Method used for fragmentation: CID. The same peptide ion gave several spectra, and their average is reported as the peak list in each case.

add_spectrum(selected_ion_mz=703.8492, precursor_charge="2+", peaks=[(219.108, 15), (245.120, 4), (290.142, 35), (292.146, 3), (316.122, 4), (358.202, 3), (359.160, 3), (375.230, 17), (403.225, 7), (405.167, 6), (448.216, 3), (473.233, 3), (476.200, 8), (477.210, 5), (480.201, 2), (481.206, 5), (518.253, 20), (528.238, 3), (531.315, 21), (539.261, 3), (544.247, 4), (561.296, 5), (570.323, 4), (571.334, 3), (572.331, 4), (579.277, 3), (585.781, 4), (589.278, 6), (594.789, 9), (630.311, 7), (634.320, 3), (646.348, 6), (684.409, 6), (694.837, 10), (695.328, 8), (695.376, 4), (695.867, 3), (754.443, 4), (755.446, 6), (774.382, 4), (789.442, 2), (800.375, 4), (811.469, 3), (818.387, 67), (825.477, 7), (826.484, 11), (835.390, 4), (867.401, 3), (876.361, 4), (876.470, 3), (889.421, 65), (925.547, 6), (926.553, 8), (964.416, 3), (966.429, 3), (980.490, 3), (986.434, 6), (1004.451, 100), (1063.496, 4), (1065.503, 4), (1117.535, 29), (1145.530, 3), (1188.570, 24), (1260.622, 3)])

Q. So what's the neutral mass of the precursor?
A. M = (m/z − 1.00728) × 2 = 1405.684 Da.

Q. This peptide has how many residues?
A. The peptide is 14 residues long.

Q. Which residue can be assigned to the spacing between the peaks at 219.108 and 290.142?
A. The step is 71.034; alanine (A) has residue mass 71.037 and matches it.

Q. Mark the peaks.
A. {"y3": 375.230, "y5": 531.315, "y6": 646.348, "y8": 818.387, "y9": 889.421, "y10": 1004.451, "y11": 1117.535, "y12": 1188.570, "y12++": 594.789, "y13++": 630.311, "b2": 219.108, "b3": 290.142, "b4": 403.225, "b5": 518.253, "b9": 876.361, "b12": 1145.530, "y2-NH3": 245.120, "y3-NH3": 358.202, "y8-H2O": 800.375, "y10-H2O": 986.434, "y12-H2O++": 585.781, "precursor-H2O++": 694.837, "precursor-NH3++": 695.328}

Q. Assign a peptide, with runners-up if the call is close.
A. FAALDAN(+0.98)GDGVLSR, probability 0.99